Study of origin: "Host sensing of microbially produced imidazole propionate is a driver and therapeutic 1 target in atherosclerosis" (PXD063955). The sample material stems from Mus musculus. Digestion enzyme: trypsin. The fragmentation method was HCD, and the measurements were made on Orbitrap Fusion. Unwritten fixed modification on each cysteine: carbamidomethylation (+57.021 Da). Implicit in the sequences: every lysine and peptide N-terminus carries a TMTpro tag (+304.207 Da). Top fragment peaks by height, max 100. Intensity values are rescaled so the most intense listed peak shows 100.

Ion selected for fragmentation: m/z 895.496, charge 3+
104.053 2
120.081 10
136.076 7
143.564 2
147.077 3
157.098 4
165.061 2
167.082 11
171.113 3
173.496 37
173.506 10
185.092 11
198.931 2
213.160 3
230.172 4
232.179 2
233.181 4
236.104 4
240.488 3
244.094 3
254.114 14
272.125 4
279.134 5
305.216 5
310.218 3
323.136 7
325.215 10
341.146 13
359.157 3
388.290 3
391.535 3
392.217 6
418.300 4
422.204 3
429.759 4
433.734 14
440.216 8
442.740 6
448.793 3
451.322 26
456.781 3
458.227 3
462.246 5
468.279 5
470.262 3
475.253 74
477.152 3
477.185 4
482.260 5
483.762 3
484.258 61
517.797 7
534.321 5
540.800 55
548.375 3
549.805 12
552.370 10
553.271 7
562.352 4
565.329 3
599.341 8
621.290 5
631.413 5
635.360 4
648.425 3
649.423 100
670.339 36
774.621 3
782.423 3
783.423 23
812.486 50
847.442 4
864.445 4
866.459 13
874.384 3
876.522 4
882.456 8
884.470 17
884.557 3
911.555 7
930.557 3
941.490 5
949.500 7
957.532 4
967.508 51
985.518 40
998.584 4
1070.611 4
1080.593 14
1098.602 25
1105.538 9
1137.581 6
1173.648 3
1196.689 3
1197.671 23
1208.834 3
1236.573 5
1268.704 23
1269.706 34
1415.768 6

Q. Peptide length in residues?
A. Peptide length = 19 residues.

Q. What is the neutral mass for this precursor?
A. 2683.466 Da, where the mass equals 3 times (m/z − 1.00728).

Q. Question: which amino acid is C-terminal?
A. K, lysine.

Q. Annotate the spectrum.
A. 120.08: immonium F, 136.08: immonium Y, 157.10: int PS-28, 167.08: int PS-18, 171.11: int VA, 185.09: int PS, 213.16: int LV, 254.11: int PSS-18, 272.13: int PSS, 305.22: whole tag, 325.22: y3^2, 359.16: int PSSS, 451.32: y1, 458.23: int PSSSV, 468.28: b1, 552.37: y2, 621.29: int PSSSVY, 631.41: y3-18, 635.36: y9^2, 649.42: y3, 670.34: b3, 783.42: b4, 812.49: y4, 866.46: b5-18, 884.47: b5, 911.56: y5, 967.51: b6-18, 985.52: b6, 998.58: y6, 1070.61: a7, 1080.59: b7-18, 1098.60: b7, 1197.67: b8, 1268.70: b9, 1269.71: y9, 1415.77: b10

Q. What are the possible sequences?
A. YSDLTTLVAFPSSSVYPTK [confident, 99%]

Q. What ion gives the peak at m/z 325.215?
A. That's y3^2 at m/z 325.215, in other words the last 3 residues (PTK), charge 2+.

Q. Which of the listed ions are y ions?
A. y1, y2, y3, y4, y5, y6 and y9.